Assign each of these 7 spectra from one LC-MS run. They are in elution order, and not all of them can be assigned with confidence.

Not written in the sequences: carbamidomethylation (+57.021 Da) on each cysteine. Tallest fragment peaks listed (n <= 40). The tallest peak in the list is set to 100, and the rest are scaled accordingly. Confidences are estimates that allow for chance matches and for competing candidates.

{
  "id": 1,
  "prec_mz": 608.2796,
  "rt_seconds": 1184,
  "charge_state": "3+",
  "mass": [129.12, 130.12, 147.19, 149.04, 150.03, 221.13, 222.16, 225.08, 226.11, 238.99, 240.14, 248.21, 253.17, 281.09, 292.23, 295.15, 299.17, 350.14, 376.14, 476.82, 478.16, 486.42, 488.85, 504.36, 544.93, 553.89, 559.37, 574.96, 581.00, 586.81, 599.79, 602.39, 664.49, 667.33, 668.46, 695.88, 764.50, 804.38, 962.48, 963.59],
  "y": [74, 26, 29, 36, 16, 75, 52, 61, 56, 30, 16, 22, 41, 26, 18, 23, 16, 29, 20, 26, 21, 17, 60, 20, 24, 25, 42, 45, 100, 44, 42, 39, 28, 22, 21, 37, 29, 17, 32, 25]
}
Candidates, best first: no confident match

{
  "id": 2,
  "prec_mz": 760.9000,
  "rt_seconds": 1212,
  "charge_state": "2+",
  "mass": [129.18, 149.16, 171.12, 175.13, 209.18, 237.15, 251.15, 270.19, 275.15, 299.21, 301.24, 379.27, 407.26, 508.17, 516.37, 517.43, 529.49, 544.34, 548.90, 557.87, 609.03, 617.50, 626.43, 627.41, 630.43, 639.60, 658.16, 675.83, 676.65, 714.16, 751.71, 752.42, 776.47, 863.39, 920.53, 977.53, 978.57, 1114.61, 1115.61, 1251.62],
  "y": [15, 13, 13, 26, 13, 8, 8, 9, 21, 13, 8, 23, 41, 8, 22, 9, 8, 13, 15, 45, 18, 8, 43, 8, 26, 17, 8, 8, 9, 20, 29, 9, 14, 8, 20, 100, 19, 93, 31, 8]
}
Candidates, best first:
  AVVHHGGSGTTAASLR, tentative
  GIVHHGGSGTTAASLR, tentative
Another sequence also explains some of the peaks.
Fragment matches for the leading candidate: 977.53 y11, 1114.61 y12, 557.87 y12^2, 626.43 y13^2, 407.26 b4, 1115.61 y12 13C, 175.13 y1, 630.43 a7, 379.27 a4, 516.37 a5, 920.53 y10, 978.57 y11 13C, 548.90 y12-H2O^2, 776.47 y8, 544.34 b5, 171.12 b2, 270.19 b3, 617.50 b14^2 or y13-H2O^2, 1251.62 y13, 675.83 y14^2, 863.39 y9

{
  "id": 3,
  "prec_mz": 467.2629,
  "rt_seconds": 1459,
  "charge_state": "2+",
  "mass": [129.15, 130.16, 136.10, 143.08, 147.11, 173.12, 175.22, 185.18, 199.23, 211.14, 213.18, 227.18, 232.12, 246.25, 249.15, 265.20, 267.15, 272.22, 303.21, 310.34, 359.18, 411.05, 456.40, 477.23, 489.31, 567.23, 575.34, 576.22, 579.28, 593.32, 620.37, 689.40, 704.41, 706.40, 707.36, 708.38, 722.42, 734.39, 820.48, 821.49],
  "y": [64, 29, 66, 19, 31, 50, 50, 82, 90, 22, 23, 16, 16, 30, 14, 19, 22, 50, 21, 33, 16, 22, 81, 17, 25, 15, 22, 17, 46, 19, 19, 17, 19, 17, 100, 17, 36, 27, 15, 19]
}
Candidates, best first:
  LLSMADRK, fairly confident
Fragment matches: 707.36 y6, 199.23 a2, 129.15 y1-H2O, 147.11 y1, 489.31 y4, 411.05 y7^2, 303.21 y2, 620.37 y5, 708.38 y6 13C, 689.40 y6-H2O, 227.18 b2, 820.48 y7

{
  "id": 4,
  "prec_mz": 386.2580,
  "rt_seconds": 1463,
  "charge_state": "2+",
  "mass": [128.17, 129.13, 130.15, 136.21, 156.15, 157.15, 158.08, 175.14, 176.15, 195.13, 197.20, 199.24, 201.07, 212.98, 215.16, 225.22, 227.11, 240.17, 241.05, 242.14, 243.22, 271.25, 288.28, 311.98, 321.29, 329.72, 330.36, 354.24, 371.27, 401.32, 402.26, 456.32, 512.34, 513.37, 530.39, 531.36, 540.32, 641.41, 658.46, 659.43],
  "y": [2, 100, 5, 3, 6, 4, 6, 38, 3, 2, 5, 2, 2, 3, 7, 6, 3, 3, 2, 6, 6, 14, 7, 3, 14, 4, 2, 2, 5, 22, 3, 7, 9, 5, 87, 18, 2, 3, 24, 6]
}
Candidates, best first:
  LVSALIR, leaning
Fragment matches: 175.14 y1, 658.46 y6, 401.32 y3, 271.25 y2-NH3 or y5-H2O^2, 456.32 a5, 288.28 y2, 158.08 y1-NH3, 659.43 y6 13C, 371.27 b4, 329.72 y6^2, 641.41 y6-NH3, 402.26 y3 13C, 195.13 b2-H2O

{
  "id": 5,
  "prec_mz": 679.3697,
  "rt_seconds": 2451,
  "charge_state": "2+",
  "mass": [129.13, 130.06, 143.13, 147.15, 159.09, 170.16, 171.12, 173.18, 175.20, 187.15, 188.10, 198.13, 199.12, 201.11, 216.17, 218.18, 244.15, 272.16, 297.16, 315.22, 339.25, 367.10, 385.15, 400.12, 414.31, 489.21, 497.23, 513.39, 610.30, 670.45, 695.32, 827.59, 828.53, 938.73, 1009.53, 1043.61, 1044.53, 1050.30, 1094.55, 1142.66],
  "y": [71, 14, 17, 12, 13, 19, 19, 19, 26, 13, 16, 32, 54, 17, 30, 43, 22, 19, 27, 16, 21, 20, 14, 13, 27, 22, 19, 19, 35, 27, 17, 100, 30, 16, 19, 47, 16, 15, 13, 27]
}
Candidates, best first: no confident match

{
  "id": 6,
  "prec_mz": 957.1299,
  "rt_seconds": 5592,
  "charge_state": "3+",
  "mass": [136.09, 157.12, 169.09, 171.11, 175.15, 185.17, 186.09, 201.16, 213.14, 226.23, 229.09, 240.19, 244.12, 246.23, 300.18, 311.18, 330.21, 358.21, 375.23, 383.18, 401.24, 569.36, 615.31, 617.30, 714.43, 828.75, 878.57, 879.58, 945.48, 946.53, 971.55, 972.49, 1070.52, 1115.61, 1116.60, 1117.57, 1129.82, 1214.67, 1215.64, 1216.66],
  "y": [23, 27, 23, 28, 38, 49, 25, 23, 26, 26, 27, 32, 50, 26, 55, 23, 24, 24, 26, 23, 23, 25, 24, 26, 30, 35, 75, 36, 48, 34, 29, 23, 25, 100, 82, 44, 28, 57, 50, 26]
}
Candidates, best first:
  AYGWHVQEVQGGENVVGIEQALEEAR picked at isotope +1, fairly confident
Fragment matches: 1115.61 y10, 1116.60 y10 13C, 1214.67 y11, 1215.64 y11 13C, 945.48 y8, 175.15 y1, 946.53 y8 13C, 714.43 b6 or y13^2, 971.55 b8, 157.12 y1-H2O, 229.09 y2-NH3, 375.23 y3, 246.23 y2, 617.30 y5, 1070.52 b9, 615.31 b5, 136.09 imm Y, 972.49 b8 13C

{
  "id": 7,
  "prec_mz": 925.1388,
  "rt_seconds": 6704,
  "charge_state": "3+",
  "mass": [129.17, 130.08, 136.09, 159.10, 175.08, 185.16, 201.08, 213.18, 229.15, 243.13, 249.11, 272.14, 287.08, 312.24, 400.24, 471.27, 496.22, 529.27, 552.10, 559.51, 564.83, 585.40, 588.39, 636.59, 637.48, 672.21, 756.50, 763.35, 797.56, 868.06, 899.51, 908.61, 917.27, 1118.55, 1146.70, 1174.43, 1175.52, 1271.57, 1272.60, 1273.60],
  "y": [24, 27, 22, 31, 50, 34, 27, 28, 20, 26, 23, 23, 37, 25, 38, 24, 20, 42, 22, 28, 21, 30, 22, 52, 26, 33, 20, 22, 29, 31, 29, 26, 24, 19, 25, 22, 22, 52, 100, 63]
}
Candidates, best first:
  RAAARWSCGISWWSVAVSWARPGR, leaning
Fragment matches: 1271.57 b22^2, 175.08 y1, 400.24 b7^2, 159.10 imm W, 559.51 b14^3, 243.13 y4^2, 312.24 y3-NH3, 129.17 a1

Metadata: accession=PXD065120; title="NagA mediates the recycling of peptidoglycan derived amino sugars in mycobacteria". The sample material stems from Mycolicibacterium smegmatis. Experimental condition: material: whole cells; medium: Middlebrook 7H9; time: mid-exponential phase (OD600 0.8); genotype: wild type. Protease used: trypsin. Data acquired on Orbitrap Fusion. MS2 resolution: low (0.5 m/z tolerance).